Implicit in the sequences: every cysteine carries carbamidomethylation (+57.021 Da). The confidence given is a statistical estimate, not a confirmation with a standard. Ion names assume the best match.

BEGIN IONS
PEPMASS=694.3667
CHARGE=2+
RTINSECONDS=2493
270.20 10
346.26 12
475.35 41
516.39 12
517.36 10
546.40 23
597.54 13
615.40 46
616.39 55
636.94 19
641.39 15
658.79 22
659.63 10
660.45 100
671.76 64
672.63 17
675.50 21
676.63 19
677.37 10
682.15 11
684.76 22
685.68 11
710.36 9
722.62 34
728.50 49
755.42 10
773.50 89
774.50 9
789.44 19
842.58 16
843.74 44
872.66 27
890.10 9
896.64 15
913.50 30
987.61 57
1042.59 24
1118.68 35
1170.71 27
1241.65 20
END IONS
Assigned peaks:
mz,ion
346.26,y3+ +QAK
475.35,y4+ +E
546.40,y5+ +A
660.45,y6+ +N
773.50,y7+ +I
872.66,y8+ +V
987.61,y9+ +D
1118.68,y10+ +M
616.39,y11++ +I
270.20,b3+ +GVI
516.39,b5+ +MD
615.40,b6+ +V
728.50,b7+ +I
842.58,b8+ +N
913.50,b9+ +A
1042.59,b10+ +E
1170.71,b11+ +Q
1241.65,b12+ +A
755.42,y7-H2O+
896.64,b9-NH3+
774.50,y7+ isotope
Best candidate: GVIMDVINAEQAK
Assignment confidence: very high
Chemical formula: C59H102N16O20S
Cleavages seen: 11 of 12
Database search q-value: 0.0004
Protein: Pyridoxal 5'-phosphate synthase subunit PdxS (pdxS, P37527)
Taxon: Bacillus subtilis
Neutral mass: 1386.719 Da
Peptide ends: one end was not made by the enzyme
Stretches of unproven order: G1-V2

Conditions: Species of origin: Bacillus subtilis subsp. subtilis str. 168. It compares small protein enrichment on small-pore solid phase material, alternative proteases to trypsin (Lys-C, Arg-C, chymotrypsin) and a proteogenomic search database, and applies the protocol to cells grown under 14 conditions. Proteins were cut into peptides with trypsin. Method used for fragmentation: CID. Fragment tolerance: 0.5 m/z.